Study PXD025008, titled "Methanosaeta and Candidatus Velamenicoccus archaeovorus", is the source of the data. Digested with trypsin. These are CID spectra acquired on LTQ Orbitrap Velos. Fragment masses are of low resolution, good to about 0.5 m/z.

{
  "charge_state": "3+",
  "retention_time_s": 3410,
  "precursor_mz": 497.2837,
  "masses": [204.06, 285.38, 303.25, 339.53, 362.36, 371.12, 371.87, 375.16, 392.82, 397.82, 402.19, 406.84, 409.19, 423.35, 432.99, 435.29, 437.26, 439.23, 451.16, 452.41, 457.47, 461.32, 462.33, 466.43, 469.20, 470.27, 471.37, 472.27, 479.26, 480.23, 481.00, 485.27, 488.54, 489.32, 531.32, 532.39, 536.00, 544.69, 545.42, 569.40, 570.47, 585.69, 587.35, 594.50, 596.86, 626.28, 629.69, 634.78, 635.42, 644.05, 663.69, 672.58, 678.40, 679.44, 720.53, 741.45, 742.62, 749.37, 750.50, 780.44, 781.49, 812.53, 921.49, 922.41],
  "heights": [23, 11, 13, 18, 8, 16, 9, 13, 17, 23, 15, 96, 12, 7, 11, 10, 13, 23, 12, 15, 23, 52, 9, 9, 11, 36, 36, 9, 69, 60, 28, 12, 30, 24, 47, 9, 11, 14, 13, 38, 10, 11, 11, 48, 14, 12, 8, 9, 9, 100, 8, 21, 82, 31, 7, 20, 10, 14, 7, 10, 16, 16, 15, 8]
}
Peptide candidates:
1. RLSLVGDAFEVVGK 0.99
PTMs: none; Elemental formula: C67H112N18O20; Error: -0.5 ppm; Matched intensity: 55%; Observed mass: 1488.829 Da
Fragment ions:
- 204.06: y2
- 303.25: y3
- 402.19: y4
- 531.32: y5
- 678.40: y6
- 749.37: y7
- 375.16: y7(2+)
- 432.99: y8(2+)
- 921.49: y9
- 461.32: y9(2+)
- 470.27: b4
- 569.40: b5
- 285.38: b5(2+)
- 741.45: b7
- 812.53: b8
- 406.84: b8(2+)
- 594.50: b11(2+)
- 644.05: b12(2+)
- 672.58: b13(2+)
- 362.36: b7-18(2+)
- 452.41: y9-18(2+) or b4-18
- 532.39: y5 isotope
- 570.47: b5 isotope
- 679.44: y6 isotope
- 742.62: b7 isotope
- 750.50: y7 isotope
- 922.41: y9 isotope